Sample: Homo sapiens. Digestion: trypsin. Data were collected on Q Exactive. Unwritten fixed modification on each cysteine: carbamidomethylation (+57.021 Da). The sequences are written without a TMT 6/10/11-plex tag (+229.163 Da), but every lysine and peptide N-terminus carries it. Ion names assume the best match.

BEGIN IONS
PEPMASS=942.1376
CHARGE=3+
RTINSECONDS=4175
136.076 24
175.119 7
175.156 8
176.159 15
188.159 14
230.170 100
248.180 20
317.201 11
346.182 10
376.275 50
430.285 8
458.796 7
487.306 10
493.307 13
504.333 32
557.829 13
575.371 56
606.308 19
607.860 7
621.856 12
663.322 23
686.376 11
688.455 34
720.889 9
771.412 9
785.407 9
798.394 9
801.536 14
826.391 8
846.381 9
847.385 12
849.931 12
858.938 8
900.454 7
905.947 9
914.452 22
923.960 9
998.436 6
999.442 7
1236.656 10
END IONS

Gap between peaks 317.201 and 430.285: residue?
Spacing 113.084 -> leucine or isoleucine (L/I), residue mass 113.084.

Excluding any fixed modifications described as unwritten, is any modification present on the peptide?
Yes, specifically phosphorylation on S5 and phosphorylation on S9.

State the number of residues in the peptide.
Peptide length = 17 residues.

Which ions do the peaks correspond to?
376.275	y1+ +K
504.333	y2+ +Q
575.371	y3+ +A
688.455	y4+ +L
801.536	y5+ +I
317.201	b1+ +S
430.285	b2+ +L
458.796	b4++ +KE
487.306	y2-NH3+
493.307	b5-H3PO4++
557.829	b6-H3PO4++
621.856	b7-H3PO4++
686.376	b8-H3PO4++
230.170	intact tag

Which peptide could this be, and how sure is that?
SLKES(+79.97)EQES(+79.97)EEEILAQK
Confidence: almost certain
Competing matches: nothing close

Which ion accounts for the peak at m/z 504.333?
The peak at m/z 504.333 comes from y2+, that is, the last 2 residues (QK), charge 1+.

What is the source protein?
HIRA-interacting protein 3 (HIRIP3, Q9BW71), residues 219 to 235.

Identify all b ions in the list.
b1, b2 and b4.

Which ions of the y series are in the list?
y1, y2, y3, y4 and y5.